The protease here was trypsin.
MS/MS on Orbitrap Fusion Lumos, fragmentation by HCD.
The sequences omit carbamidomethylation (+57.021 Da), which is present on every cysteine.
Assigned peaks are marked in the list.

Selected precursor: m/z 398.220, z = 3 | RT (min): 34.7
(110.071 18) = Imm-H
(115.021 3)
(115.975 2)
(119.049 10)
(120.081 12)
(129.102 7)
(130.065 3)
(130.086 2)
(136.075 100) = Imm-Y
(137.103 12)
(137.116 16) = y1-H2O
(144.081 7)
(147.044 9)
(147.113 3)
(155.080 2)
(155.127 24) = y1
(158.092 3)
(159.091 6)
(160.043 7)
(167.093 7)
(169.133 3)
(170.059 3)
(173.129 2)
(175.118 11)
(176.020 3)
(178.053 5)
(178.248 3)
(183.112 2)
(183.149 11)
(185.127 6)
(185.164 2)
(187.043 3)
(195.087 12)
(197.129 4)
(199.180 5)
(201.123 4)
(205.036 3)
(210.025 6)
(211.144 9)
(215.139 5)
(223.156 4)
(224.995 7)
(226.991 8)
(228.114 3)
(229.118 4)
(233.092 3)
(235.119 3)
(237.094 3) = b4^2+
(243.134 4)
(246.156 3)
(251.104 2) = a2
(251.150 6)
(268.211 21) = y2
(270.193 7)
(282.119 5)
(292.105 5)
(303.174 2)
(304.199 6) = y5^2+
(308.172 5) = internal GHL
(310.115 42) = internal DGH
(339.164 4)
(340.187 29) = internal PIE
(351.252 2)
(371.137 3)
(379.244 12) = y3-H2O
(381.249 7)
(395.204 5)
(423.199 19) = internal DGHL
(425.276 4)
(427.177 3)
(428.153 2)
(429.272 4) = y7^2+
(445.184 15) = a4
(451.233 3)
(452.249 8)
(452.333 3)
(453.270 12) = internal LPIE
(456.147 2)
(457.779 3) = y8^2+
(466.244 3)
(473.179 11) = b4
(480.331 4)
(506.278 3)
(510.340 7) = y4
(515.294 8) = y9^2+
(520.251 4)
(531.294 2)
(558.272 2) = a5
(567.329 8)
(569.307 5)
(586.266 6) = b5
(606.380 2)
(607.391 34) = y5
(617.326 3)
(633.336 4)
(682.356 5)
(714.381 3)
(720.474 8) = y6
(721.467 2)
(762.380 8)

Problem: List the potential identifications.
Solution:
1. YDGHLPIEIK[+8.0142], very strong, 99%

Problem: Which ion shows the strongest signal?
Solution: The peak at m/z 136.075 belongs to Imm-Y, i.e. the immonium ion of tyrosine.

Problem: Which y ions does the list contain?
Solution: y1, y2, y4, y5, y6, y7, y8 and y9.

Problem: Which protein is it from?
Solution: Nicotinamide phosphoribosyltransferase (NAMPT, P43490), residues 108 to 117.